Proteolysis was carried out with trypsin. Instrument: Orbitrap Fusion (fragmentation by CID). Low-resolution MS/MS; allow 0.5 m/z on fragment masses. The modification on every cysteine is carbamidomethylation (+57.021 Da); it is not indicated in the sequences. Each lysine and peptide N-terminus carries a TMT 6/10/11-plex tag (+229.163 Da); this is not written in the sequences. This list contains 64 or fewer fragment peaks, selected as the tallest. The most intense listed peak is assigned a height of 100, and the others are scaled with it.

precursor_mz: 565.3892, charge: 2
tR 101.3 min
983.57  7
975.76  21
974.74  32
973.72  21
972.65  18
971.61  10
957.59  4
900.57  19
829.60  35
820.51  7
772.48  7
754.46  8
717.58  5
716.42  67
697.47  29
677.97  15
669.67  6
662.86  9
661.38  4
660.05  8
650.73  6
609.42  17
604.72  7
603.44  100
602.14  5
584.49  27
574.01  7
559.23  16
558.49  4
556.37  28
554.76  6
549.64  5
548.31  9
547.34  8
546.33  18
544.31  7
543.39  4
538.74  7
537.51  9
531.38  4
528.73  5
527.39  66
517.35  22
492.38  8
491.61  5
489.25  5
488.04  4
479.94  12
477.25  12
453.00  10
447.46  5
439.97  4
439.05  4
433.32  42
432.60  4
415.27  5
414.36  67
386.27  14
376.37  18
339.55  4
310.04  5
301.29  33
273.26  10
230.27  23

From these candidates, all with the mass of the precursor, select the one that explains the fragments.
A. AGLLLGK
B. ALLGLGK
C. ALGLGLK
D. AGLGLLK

ALLGLGK, candidate B.

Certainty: 99%
Fragment assignments:
* 376.37 = y(1)+
* 433.32 = y(2)+
* 546.33 = y(3)+
* 603.44 = y(4)+
* 716.42 = y(5)+
* 829.60 = y(6)+
* 301.29 = b(1)+
* 414.36 = b(2)+
* 527.39 = b(3)+
* 584.49 = b(4)+
* 697.47 = b(5)+
* 754.46 = b(6)+
* 273.26 = a(1)+
* 386.27 = a(2)+
* 556.37 = p-H2O++
* 547.34 = y(3)+ M+1
* 717.58 = y(5)+ M+1